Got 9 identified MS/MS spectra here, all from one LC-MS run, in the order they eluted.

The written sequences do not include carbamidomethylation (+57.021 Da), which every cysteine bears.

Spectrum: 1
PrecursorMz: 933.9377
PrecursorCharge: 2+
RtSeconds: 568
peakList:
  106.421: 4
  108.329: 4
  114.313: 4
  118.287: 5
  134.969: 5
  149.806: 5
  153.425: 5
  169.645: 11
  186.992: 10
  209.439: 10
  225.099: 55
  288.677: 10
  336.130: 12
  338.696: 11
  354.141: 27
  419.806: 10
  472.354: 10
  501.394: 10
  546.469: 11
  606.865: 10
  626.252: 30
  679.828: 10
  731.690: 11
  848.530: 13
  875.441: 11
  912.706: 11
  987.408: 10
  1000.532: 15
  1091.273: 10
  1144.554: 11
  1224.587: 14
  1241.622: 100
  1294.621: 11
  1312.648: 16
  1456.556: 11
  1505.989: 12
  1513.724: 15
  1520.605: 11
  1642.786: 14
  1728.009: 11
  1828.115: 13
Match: SHESNAPGSAGGQASEKPR
Certainty: 90%
Next best: none close
Cleavages seen: 6 of 18 | Stretches of unproven order: S1-H2, S4-N5, G8-S9, A10-R19
Ion assignments:
1000.532 y10
1144.554 y12
1241.622 y13
1312.648 y14
1513.724 y16
1642.786 y17
225.099 b2
354.141 b3
626.252 b6
1224.587 y13-NH3
336.130 b3-H2O

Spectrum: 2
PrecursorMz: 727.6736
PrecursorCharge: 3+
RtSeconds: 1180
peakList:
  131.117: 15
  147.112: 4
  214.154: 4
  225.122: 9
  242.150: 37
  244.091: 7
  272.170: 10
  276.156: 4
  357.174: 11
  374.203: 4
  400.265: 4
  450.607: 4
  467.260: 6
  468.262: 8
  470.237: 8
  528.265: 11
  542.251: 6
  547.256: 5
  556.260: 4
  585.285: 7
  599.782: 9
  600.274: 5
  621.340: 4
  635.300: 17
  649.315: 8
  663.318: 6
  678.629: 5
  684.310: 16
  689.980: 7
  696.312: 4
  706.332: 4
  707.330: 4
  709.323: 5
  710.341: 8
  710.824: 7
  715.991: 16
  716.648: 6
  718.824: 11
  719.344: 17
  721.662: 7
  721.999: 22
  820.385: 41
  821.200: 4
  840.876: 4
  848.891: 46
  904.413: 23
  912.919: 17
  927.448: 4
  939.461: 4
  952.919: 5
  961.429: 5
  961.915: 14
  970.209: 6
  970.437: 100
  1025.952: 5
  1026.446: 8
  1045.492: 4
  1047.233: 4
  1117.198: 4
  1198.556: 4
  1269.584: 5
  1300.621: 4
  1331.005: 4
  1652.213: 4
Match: LQDQGPSWASGDSSNNHKPR
Certainty: 99%
Next best: none close
Cleavages seen: 11 of 19 | Stretches of unproven order: P6-W8, G11-D12, S13-H17, P19-R20
Ion assignments:
272.170 y2
400.265 y3
939.461 y8
470.237 y8++
556.260 y10++
1198.556 y11
599.782 y11++
1269.584 y12
635.300 y12++
820.385 y15++
848.891 y16++
912.919 y17++
970.437 y18++
689.980 y19+++
242.150 b2
357.174 b3
542.251 b5
547.256 y10-H2O++
719.344 y13-H2O++
904.413 y17-NH3++
961.429 y18-H2O++
961.915 y18-NH3++
1025.952 y19-NH3++
225.122 b2-NH3
709.323 b7-NH3
214.154 a2
721.662 precursor-H2O+++
721.999 precursor-NH3+++
244.091 int QD
1026.446 y19-NH3++ M+1

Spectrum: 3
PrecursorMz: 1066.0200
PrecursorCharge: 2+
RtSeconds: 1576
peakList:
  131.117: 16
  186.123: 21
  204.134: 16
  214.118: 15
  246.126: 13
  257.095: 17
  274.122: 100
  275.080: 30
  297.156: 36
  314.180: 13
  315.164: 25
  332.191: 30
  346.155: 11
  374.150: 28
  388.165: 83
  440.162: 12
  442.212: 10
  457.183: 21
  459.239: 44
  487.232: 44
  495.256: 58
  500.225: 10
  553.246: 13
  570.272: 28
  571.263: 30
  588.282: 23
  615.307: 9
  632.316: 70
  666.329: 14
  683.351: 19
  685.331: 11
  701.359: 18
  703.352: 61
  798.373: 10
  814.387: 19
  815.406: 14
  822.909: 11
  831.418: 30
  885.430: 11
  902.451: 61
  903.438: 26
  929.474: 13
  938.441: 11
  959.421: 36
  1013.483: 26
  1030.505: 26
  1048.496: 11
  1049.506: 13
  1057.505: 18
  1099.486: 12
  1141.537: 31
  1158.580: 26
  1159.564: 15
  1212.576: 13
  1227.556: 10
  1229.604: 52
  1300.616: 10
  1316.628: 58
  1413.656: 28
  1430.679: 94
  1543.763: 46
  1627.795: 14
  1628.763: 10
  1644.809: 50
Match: LCNVTLNSAQQAQAHYQGK
Certainty: 99%
Next best: none close
Cleavages seen: 16 of 18 | Stretches of unproven order: L1-C2, G18-K19
Ion assignments:
204.134 y2
332.191 y3
495.256 y4
632.316 y5
703.352 y6
831.418 y7
1030.505 y9
1158.580 y10
615.307 y11++
1316.628 y12
1430.679 y13
1543.763 y14
1644.809 y15
822.909 y15++
929.474 y17++
274.122 b2
388.165 b3
487.232 b4
588.282 b5
701.359 b6
815.406 b7
902.451 b8
1229.604 b11
1300.616 b12
186.123 y2-H2O
314.180 y3-H2O
315.164 y3-NH3
814.387 y7-NH3
1013.483 y9-NH3
1141.537 y10-NH3
1413.656 y13-NH3
1627.795 y15-NH3
570.272 b5-H2O
571.263 b5-NH3
683.351 b6-H2O
798.373 b7-NH3
1212.576 b11-NH3
246.126 a2
459.239 a4
1057.505 precursor-NH3++
214.118 int NV
275.080 int CN
374.150 int CNV
500.225 int QAHY

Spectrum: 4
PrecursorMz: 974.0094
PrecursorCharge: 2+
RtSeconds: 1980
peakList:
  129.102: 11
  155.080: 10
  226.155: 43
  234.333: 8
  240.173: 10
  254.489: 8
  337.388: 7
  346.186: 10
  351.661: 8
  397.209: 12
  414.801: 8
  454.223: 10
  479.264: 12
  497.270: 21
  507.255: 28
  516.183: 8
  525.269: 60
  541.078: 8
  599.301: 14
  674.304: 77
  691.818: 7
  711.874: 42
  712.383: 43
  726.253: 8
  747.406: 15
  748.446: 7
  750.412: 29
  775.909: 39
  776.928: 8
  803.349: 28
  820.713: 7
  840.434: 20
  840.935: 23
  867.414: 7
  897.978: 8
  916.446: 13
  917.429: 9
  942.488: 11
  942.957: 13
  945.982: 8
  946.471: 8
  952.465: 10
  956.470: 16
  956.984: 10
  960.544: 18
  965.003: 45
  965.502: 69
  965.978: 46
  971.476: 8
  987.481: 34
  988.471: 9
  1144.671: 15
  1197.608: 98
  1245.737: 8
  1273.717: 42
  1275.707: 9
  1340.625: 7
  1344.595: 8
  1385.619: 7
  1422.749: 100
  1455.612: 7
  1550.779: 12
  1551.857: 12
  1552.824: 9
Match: GPLEGAPKPIAIEPCAGNR
Certainty: 99%
Next best: none close
Cleavages seen: 11 of 18 | Stretches of unproven order: G1-P2, P7-K8, P9-I10, P14-A16, G17-R19
Ion assignments:
346.186 y3
674.304 y6
803.349 y7
916.446 y8
987.481 y9
1197.608 y11
599.301 y11++
1422.749 y13
711.874 y13++
747.406 y14++
775.909 y15++
840.434 y16++
155.080 b2
397.209 b4
454.223 b5
525.269 b6
750.412 b8
960.544 b10
1144.671 b12
1273.717 b13
507.255 b6-H2O
240.173 a3
497.270 a6
965.003 precursor-H2O++
965.502 precursor-NH3++
226.155 int PK
840.935 y16++ M+1

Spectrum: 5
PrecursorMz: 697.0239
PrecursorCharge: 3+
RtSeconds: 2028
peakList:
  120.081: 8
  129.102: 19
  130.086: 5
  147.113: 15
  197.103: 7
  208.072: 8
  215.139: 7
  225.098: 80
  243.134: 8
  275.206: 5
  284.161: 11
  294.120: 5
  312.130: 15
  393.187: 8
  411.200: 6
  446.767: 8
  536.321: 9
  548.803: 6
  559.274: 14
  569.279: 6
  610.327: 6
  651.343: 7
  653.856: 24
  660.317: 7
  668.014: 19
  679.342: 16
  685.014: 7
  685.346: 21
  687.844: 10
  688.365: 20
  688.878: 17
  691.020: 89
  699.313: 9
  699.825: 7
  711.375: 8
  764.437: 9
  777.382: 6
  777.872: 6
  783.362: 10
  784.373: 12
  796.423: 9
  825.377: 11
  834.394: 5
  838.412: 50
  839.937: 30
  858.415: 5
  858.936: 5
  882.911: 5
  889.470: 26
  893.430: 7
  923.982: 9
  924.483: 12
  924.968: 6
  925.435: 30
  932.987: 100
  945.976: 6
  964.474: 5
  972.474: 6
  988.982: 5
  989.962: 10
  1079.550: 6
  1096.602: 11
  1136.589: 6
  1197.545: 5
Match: SHSVSAVDGLEDKLDNFKK
Certainty: 99%
Next best: none close
Cleavages seen: 15 of 18 | Stretches of unproven order: A6-V7, G9-L10, E11-D12
Ion assignments:
147.113 y1
275.206 y2
536.321 y4
651.343 y5
764.437 y6
446.767 y7++
1136.589 y9
653.856 y11++
711.375 y12++
796.423 y14++
839.937 y15++
889.470 y16++
932.987 y17++
668.014 y18+++
225.098 b2
312.130 b3
411.200 b4
783.362 b8
1197.545 b12
777.382 b15++
834.394 b16++
129.102 y1-H2O
130.086 y1-NH3
923.982 y17-H2O++
924.483 y17-NH3++
294.120 b3-H2O
393.187 b4-H2O
825.377 b16-H2O++
197.103 a2
691.020 precursor-H2O+++
215.139 int LE-CO
243.134 int LE
120.081 imm F

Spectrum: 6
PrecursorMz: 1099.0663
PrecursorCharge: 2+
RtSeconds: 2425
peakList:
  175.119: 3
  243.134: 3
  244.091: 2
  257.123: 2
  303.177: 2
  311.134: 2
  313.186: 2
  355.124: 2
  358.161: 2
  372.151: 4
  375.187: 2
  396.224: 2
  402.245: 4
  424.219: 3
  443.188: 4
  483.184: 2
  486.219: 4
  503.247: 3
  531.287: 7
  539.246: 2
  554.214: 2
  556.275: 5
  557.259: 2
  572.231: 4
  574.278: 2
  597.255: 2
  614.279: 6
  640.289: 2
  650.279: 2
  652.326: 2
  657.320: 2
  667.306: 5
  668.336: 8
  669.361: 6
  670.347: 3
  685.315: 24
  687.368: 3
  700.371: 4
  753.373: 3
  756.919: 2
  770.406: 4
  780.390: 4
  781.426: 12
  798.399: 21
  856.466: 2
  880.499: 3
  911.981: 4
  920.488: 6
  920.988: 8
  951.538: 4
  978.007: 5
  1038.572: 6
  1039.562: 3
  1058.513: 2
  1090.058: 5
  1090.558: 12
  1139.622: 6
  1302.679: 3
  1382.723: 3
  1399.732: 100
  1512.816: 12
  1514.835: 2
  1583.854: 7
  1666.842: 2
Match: LEDQQALPYTSAVLHEVQR
Certainty: 99%
Next best: none close
Cleavages seen: 16 of 18 | Stretches of unproven order: L1-E2, L14-H15
Ion assignments:
175.119 y1
303.177 y2
402.245 y3
531.287 y4
781.426 y6
880.499 y7
951.538 y8
1038.572 y9
1139.622 y10
1302.679 y11
1399.732 y12
700.371 y12++
1512.816 y13
756.919 y13++
1583.854 y14
856.466 y15++
920.488 y16++
978.007 y17++
243.134 b2
358.161 b3
486.219 b4
614.279 b5
685.315 b6
798.399 b7
1058.513 b9
1666.842 b15
911.981 y16-NH3++
597.255 b5-NH3
667.306 b6-H2O
780.390 b7-H2O
657.320 a6
770.406 a7
1090.058 precursor-H2O++
1090.558 precursor-NH3++
244.091 int DQ
257.123 int QQ
313.186 int QAL
372.151 int DQQ
443.188 int DQQA
920.988 y16++ M+1

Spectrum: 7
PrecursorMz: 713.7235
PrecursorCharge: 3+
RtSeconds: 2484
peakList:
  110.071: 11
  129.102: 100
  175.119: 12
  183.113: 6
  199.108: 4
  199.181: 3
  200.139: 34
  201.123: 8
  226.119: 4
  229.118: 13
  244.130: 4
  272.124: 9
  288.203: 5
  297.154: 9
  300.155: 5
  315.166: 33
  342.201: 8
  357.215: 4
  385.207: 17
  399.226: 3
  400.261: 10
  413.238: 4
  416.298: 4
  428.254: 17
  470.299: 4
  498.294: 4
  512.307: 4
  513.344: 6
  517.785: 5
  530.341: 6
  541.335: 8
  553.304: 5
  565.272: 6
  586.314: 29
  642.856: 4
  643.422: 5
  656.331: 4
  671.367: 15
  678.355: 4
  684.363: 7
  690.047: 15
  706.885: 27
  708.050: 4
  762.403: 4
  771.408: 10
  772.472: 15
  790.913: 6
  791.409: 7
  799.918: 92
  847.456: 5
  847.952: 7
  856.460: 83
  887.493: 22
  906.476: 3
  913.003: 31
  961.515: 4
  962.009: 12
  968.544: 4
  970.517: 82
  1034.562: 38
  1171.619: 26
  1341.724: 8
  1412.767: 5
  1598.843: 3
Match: AKDILGEAGLHFDELNKLR
Certainty: 99%
Next best: none close
Cleavages seen: 18 of 18 | Stretches of unproven order: none
Ion assignments:
175.119 y1
288.203 y2
416.298 y3
530.341 y4
643.422 y5
772.472 y6
887.493 y7
1034.562 y8
517.785 y8++
1171.619 y9
586.314 y9++
642.856 y10++
1341.724 y11
671.367 y11++
1412.767 y12
706.885 y12++
771.408 y13++
1598.843 y14
799.918 y14++
856.460 y15++
913.003 y16++
970.517 y17++
690.047 y18+++
200.139 b2
315.166 b3
428.254 b4
541.335 b5
968.544 b10
553.304 b11++
762.403 y13-H2O++
790.913 y14-H2O++
791.409 y14-NH3++
847.456 y15-H2O++
847.952 y15-NH3++
961.515 y17-H2O++
962.009 y17-NH3++
183.113 b2-NH3
297.154 b3-H2O
513.344 a5
708.050 precursor-NH3+++
201.123 int DI-CO
229.118 int DI
244.130 int KD
300.155 int LGE
342.201 int DIL
357.215 int KDI
399.226 int DILG
413.238 int ILGE
470.299 int KDIL
110.071 imm H

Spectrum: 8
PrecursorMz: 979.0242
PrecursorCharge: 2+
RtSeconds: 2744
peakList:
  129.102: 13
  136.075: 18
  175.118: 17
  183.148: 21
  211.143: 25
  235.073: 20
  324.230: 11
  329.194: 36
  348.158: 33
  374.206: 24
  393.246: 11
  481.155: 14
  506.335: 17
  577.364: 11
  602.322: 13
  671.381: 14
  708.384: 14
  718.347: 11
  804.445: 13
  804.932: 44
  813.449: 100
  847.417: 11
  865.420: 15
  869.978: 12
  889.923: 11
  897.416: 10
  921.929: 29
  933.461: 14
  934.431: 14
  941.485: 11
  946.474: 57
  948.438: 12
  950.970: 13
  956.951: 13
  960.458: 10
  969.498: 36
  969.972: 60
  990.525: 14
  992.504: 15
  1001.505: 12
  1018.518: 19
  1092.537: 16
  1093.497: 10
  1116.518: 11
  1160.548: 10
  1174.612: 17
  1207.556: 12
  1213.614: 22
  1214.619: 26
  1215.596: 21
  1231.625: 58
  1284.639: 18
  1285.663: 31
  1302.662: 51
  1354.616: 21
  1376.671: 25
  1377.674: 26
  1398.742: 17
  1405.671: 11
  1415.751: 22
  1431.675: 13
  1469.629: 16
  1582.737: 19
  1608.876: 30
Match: MSLPLLAGGVADDINTNKK
Certainty: 90%
Next best: none close
Cleavages seen: 7 of 18 | Stretches of unproven order: M1-S2, P4-L5, G9-V10, A11-K19
Ion assignments:
1018.518 y9
1174.612 y11
1231.625 y12
1302.662 y13
1415.751 y14
708.384 y14++
813.449 y16++
869.978 y17++
129.102 y1-H2O
1001.505 y9-NH3
1213.614 y12-H2O
1214.619 y12-NH3
1284.639 y13-H2O
1285.663 y13-NH3
1398.742 y14-NH3
1608.876 y16-NH3
804.445 y16-H2O++
804.932 y16-NH3++
324.230 int LPL

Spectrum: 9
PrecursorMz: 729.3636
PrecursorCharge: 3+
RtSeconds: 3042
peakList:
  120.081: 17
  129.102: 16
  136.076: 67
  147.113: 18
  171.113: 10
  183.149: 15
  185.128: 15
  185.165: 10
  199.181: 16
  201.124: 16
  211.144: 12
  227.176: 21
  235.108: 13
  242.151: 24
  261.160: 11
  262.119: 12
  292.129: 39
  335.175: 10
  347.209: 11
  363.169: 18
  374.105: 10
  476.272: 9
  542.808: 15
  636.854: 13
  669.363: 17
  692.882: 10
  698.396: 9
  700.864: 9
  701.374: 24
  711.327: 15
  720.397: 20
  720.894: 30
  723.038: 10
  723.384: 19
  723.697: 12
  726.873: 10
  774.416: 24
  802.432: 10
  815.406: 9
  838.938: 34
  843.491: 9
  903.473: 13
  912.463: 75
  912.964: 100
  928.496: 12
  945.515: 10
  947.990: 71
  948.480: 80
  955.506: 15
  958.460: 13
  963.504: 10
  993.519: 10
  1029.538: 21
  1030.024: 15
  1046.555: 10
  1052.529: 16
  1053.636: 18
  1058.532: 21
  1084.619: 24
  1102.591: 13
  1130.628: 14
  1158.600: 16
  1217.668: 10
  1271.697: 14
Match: AGYAFEYLIETLNDSSHKK
Certainty: 99%
Next best: none close
Cleavages seen: 11 of 18 | Stretches of unproven order: A1-Y3, D14-K18
Ion assignments:
147.113 y1
701.374 y6
815.406 y7
928.496 y8
1029.538 y9
1158.600 y10
692.882 y12++
774.416 y13++
838.938 y14++
912.463 y15++
947.990 y16++
292.129 b3
363.169 b4
129.102 y1-H2O
903.473 y15-H2O++
335.175 a4
723.697 precursor-NH3+++
120.081 imm F
136.076 imm Y
912.964 y15++ M+1

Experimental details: Recorded for this sample: run type: standard. Note that fragmentation was by HCD. The sample consists of synthetic peptides.